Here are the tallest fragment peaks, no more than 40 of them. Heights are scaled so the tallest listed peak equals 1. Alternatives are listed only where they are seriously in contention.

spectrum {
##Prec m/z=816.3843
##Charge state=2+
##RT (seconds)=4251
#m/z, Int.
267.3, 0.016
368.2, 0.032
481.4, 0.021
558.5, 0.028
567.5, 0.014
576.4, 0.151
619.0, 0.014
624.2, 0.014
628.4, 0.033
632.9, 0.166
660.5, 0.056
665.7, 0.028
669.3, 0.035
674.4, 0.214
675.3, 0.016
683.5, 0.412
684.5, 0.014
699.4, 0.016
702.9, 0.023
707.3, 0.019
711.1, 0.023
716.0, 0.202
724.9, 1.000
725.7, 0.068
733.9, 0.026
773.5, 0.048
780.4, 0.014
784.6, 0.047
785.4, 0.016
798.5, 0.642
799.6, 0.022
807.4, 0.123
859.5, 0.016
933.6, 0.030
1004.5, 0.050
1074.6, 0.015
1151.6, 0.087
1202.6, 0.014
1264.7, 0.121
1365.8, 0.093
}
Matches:
- (+229.16)-EAQNTC(+57.02)AM(+15.99)LTTF (prob. 90%)
Molecular formula: C65[13C]4H111N16[15N]O24S2 | Monoisotopic mass: 1630.7534 Da | Mass error: +0.4 ppm | Explained intensity: 17% | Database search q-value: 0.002 | Source protein: Dihydrolipoyllysine-residue succinyltransferase component of 2-oxoglutarate dehydrogenase complex, mitochondrial (Dlst, Q9D2G2) | Organism: Mus musculus | Specificity: one end was not made by the enzyme | Order not shown by the fragments: E1-Q3, N4-T5, T11-F12
Fragment assignments:
807.4  precursor-H2O++
1264.7  b9+
1365.8  b10+
1151.6  b8+
1004.5  b7+
773.5  b5+
628.4  y5+
368.2  y3+
933.6  b6+
558.5  b3+
481.4  y4+
267.3  y2+

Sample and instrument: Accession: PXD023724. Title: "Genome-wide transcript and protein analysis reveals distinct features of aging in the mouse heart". The biological material was derived from Mus musculus. Sample conditions: strain: Diversity Outbred; material: heart; mixed in run: 10 mice of ages 6, 12 and 18 months, both sexes. Digestion enzyme: trypsin. Which instrument and fragmentation? Orbitrap Fusion and CID. Fragment masses are of low resolution, good to about 0.5 m/z.